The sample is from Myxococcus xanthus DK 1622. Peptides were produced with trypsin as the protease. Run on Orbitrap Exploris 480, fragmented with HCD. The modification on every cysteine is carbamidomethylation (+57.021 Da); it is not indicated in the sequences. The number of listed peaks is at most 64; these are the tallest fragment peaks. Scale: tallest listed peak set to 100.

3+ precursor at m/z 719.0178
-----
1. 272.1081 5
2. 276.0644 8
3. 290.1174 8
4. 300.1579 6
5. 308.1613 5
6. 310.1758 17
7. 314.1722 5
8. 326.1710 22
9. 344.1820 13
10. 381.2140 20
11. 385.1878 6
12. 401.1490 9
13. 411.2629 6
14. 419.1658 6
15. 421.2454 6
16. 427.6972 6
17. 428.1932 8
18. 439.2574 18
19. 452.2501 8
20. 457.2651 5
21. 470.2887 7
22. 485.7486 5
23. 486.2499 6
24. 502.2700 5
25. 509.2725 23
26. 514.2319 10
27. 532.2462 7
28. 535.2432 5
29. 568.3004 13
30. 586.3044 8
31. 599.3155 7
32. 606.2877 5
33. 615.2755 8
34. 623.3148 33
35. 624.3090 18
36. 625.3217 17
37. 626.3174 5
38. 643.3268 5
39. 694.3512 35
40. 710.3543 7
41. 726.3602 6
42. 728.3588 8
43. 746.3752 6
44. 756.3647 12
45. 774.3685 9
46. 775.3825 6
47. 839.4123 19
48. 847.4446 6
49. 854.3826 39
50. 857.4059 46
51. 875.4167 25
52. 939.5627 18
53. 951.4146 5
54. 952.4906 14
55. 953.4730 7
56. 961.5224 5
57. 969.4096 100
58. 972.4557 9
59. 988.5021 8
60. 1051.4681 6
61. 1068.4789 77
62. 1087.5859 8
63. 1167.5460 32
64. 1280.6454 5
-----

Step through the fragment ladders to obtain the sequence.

Precursor m/z 719.0178, charge 3+, neutral mass 2154.032 Da.

Series: y; read from: C-terminus; start: water plus a proton (19.018):
y2 310.1758: +291.1580 = a gap that fits K + Y (order open)
y3 381.2140: +71.0382 = A
y4 452.2501: +71.0361 = A
y5 509.2725: +57.0224 = G
y6 623.3148: +114.0423 = N
y7 694.3512: +71.0364 = A
y8 854.3826: +160.0314 = C(+57.02)
y9 969.4096: +115.0270 = D
y10 1068.4789: +99.0693 = V
y11 1167.5460: +99.0671 = V
Mass difference, last y ion to MH+: 987.49 = an unresolved gap

b fragments, read from the N-terminus, starting with one proton (1.007):
b? 344.1820: +343.1747 = an unresolved gap
b? 457.2651: +113.0831 = L/I
b? 586.3044: +129.0393 = E
b? 643.3268: +57.0224 = G
b? 774.3685: +131.0417 = M
b? 875.4167: +101.0482 = T
b? 988.5021: +113.0854 = L/I

So far the sequence reads <343.1747>LEGMTLVVDCANGAA<291.1580>, with masses in place of the unread parts. Read L as L or I.

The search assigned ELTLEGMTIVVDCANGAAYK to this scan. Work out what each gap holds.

343.1747 = ELT (calculated 343.174)
291.1580 = YK (calculated 291.158)
The peptide's calculated mass is 2154.034 Da.

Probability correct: 99%
Fragment annotation:
ion	m/z
y9	969.4096
y10	1068.4789
b8-H2O	857.4059
y8	854.3826
y7	694.3512
y6	623.3148
y11	1167.5460
b8	875.4167
y5	509.2725
b3-H2O	326.1710
y3	381.2140
b4-H2O	439.2574
b6-H2O	625.3217
y2	310.1758
b5-H2O	568.3004
b3	344.1820
b7-H2O	756.3647
b7	774.3685
b9	988.5021
internal DC	276.0644
b5	586.3044
y4	452.2501
internal GMT	290.1174
y8(2+)	427.6972
internal LEG	300.1579
a7	746.3752
b6	643.3268
internal VVD	314.1722
b4	457.2651
internal GMT-H2O	272.1081
y6-NH3	606.2877